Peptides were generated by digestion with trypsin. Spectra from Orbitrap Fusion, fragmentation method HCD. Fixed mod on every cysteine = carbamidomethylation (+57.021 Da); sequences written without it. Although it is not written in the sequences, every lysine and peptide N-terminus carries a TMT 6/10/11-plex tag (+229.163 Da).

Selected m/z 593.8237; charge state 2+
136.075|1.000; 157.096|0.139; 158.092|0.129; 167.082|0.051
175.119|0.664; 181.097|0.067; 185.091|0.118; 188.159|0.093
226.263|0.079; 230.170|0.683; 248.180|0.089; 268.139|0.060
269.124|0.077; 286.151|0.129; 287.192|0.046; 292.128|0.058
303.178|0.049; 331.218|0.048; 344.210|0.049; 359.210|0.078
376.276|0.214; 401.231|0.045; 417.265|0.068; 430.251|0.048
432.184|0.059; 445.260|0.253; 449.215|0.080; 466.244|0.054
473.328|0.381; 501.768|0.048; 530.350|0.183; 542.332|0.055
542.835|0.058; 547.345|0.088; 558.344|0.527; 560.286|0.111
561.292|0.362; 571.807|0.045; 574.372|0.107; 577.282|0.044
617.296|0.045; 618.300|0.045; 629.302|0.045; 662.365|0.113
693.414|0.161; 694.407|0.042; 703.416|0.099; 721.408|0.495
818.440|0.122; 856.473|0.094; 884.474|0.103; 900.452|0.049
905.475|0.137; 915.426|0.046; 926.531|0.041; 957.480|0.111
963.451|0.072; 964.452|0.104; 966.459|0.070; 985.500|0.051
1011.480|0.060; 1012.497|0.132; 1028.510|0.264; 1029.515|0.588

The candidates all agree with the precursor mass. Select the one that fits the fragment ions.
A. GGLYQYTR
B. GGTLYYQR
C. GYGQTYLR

B
How many b and y ions does each candidate match? 4 for A, 11 for B and 3 for C.

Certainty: almost certain
Matched peaks: {"175.12": "y1", "303.18": "y2", "466.24": "y3", "629.30": "y4", "900.45": "y7", "287.19": "b1", "344.21": "b2", "445.26": "b3", "558.34": "b4", "721.41": "b5", "884.47": "b6", "158.09": "y1-NH3", "286.15": "y2-NH3", "449.22": "y3-NH3", "417.27": "a3", "530.35": "a4", "693.41": "a5", "856.47": "a6", "136.08": "immonium Y", "230.17": "cleaved tag"}